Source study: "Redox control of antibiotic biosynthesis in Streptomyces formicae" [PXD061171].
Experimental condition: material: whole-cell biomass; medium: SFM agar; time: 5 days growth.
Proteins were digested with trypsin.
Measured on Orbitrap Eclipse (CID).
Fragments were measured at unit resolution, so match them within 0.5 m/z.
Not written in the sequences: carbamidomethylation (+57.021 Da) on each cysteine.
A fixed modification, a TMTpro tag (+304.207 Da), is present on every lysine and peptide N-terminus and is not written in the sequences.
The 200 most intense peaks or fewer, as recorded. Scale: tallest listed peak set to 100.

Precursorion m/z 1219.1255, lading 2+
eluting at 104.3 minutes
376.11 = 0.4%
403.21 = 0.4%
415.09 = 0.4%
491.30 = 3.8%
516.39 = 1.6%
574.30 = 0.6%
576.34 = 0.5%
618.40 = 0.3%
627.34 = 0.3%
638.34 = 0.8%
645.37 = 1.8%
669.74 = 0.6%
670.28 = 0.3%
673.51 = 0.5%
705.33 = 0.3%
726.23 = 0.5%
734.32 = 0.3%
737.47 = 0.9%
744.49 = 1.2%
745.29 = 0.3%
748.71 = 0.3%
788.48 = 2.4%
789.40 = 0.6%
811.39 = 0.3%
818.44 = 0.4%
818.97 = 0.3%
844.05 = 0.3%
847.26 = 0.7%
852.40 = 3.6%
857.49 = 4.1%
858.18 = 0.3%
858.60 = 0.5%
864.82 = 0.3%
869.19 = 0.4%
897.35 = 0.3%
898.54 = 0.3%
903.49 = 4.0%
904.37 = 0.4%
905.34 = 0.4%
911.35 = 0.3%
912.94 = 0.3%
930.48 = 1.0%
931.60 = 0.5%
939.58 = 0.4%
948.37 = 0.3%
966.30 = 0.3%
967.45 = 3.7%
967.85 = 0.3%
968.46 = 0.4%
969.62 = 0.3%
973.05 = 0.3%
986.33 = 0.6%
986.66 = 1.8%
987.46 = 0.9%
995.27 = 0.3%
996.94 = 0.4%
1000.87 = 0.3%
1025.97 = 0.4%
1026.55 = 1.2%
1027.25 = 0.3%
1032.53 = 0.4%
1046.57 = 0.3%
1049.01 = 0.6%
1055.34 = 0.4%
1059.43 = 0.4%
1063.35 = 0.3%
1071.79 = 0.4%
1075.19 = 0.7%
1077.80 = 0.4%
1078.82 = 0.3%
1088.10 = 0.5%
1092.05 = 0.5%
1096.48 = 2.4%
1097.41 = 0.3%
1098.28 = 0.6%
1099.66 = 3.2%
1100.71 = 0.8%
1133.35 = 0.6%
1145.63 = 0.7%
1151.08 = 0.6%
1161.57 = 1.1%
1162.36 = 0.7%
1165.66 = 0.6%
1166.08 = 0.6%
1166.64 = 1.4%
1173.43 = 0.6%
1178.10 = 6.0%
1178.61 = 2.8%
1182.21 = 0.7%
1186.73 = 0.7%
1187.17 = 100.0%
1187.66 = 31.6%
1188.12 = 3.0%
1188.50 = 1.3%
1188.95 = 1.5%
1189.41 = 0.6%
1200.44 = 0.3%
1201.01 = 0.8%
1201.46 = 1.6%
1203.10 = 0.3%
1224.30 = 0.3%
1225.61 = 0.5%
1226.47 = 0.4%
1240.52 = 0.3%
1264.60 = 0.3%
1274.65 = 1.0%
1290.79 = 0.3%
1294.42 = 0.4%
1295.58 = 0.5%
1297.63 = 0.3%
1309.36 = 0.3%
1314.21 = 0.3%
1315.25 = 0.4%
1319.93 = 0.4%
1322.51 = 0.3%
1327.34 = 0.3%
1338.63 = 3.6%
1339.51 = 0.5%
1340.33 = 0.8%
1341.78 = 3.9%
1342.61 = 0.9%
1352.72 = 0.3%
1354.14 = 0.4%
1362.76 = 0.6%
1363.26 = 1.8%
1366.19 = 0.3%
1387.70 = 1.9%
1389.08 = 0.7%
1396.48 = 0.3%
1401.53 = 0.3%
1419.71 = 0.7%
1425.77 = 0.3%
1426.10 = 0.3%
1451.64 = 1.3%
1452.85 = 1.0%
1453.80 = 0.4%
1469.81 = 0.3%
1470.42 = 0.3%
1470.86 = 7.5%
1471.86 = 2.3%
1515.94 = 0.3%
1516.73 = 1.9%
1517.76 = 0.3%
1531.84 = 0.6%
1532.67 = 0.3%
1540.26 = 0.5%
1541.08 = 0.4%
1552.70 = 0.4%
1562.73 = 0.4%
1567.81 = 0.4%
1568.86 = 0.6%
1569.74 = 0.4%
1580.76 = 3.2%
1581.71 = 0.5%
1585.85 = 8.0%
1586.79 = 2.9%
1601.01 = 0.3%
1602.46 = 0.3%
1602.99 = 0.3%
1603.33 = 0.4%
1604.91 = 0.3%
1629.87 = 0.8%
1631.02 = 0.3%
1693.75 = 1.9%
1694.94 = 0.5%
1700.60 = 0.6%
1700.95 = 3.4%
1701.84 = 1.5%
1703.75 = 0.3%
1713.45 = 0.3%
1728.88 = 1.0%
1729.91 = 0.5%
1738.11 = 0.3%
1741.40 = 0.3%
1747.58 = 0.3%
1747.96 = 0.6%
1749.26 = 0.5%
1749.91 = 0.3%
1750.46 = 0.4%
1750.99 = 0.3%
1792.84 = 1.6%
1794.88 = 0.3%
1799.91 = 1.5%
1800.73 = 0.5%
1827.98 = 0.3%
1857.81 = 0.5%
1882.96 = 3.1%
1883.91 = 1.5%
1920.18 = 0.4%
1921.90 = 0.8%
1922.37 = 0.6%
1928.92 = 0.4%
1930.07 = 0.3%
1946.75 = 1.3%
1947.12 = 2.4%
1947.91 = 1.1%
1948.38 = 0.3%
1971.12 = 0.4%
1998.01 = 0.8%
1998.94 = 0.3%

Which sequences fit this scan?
{"ADM[Oxidation]VDDEEILELVELEVR": 0.99}

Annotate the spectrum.
1585.85 [y13]; 1470.86 [y12]; 857.49 [y7]; 1341.78 [y11]; 491.30 [b2]; 967.45 [b6]; 1338.63 [b9]; 852.40 [b5]; 1700.95 [y14]; 1099.66 [y9]; 1580.76 [b11]; 1586.79 [y13 13C]; 1947.12 [y16]; 1096.48 [b7]; 1471.86 [y12 13C]; 1701.84 [y14 13C]; 1342.61 [y11 13C]; 1100.71 [y9 13C]; 1581.71 [b11 13C]; 1339.51 [b9 13C]; 1097.41 [b7 13C]

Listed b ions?
b2, b5, b6, b7, b9 and b11.

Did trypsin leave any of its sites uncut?
The peptide contains none.

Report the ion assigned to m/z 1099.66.
m/z 1099.66 is y9: the last 9 residues (LELVELEVR), charge 1+.

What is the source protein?
Elongation factor Tu (tuf, A0A291QDM5), residues 140 to 157.